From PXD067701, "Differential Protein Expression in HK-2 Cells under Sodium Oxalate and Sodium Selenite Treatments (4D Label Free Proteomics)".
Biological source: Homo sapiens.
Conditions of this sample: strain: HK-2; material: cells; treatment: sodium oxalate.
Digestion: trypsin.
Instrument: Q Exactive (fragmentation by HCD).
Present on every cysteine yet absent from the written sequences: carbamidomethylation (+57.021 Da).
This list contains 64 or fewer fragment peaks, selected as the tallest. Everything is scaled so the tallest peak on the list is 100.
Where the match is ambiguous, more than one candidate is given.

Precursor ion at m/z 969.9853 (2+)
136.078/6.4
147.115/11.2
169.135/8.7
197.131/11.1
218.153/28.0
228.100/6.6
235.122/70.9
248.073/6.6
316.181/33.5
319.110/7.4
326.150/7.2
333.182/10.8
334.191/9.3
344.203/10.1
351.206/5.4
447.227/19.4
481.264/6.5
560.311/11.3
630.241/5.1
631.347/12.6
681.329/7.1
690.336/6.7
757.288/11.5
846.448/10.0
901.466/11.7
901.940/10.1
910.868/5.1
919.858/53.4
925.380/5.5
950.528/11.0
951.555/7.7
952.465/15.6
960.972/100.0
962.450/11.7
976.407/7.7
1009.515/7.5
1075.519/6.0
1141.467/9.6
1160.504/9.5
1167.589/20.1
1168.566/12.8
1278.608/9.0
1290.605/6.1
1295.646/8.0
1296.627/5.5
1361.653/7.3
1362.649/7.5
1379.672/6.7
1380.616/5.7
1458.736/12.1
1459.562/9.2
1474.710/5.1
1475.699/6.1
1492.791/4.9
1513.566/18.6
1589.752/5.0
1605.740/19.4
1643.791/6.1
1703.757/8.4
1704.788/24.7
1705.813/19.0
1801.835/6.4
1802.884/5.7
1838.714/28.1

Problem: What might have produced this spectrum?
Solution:
1. HPVFYQGTYSQALNDAK (99%)

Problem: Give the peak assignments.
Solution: {"p-18^2": 960.972, "b2": 235.122, "b3-18": 316.181, "y2": 218.153, "b15-17": 1704.788, "y11": 1167.589, "y4": 447.227, "y6": 631.347, "y16^2": 901.466, "y5": 560.311, "y1": 147.115, "internal-PV": 197.131, "y3": 333.182, "internal-PVF": 344.203, "y8": 846.448, "b3": 334.191, "y12-17": 1278.608, "internal-PV-28": 169.135, "y12": 1295.646, "y9": 1009.515, "b12-17": 1362.649, "b12-18": 1361.653, "b12-18^2": 681.329, "b12": 1379.672, "b12^2": 690.336, "b4": 481.264, "imm. Y": 136.078, "b13-17": 1475.699, "b11-18": 1290.605, "b9-18": 1075.519, "b13-18": 1474.710, "b14-17": 1589.752}

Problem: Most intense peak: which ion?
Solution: m/z 960.972 is assigned as p-18^2, that is, the whole peptide after loss of water.

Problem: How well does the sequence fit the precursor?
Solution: The theoretical value, m/z 969.9709, yields a relative error of +14.9 ppm.